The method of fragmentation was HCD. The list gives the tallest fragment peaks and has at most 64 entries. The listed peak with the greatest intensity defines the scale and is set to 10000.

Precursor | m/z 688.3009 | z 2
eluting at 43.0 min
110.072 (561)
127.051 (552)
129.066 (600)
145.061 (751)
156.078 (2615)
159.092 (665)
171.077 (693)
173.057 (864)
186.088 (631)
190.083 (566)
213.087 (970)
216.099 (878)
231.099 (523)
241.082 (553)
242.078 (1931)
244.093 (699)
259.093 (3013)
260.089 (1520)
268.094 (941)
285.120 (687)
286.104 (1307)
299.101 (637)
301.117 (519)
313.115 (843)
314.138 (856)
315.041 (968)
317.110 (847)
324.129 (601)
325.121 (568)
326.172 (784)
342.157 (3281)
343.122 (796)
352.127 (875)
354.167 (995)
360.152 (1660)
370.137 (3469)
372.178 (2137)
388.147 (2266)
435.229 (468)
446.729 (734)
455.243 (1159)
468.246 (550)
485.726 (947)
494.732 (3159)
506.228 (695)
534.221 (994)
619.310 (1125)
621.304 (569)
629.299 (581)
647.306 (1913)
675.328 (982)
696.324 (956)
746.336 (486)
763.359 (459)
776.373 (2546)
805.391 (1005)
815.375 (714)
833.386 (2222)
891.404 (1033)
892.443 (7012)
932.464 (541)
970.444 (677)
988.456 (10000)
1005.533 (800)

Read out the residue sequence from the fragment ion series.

Precursor: m/z 688.3009; charge: 2+; neutral mass: 1374.587 Da.

We read the y series from the C-terminus, starting from water plus a proton (19.018):
y1 156.078: +137.060 = H
y2 342.157: +186.079 = W
y3 455.243: +113.086 = L/I
y5 675.328: +220.085 = maybe G + Y; order not shown
y6 776.373: +101.045 = T
y7 891.404: +115.031 = D
y8 988.456: +97.052 = P
What remains between the final y ion and the whole peptide (MH+)? 387.14 = a gap of unknown composition

From a start of one proton (1.007), the b ions read from the N-terminal end:
b2 145.061: +144.054 = maybe G + S; order not shown
b3 260.089: +115.028 = D
b4 317.110: +57.021 = G
b5 388.147: +71.037 = A

Sequence with mass gaps: <gap 144.054>DGAPDT<gap 220.085>LWH. L = Leu or Ile.

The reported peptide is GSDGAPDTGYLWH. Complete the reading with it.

144.054 Da is GS, whose residues add up to 144.053.
220.085 Da is GY, whose residues add up to 220.085.
Its calculated mass is 1374.584 Da, and the precursor gives 1374.587.

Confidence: secure
Interpreted peaks: imm H = 110.07, b2-H2O+ = 127.05, int. GA = 129.07, b2+ = 145.06, y1+ = 156.08, imm W = 159.09, int. DG = 173.06, int. PD = 213.09, b3-H2O+ = 242.08, int. DGA = 244.09, b3+ = 260.09, b4-H2O+ = 299.10, int. PDT = 314.14, b4+ = 317.11, y2+ = 342.16, a5+ = 360.15, b5-H2O+ = 370.14, b5+ = 388.15, int. TGYL = 435.23, y3+ = 455.24, y8-H2O++ = 485.73, y8++ = 494.73, int. PDTGY = 534.22, int. PDTGYL = 647.31, y5+ = 675.33, y6+ = 776.37, y7+ = 891.40, y8-H2O+ = 970.44, y8+ = 988.46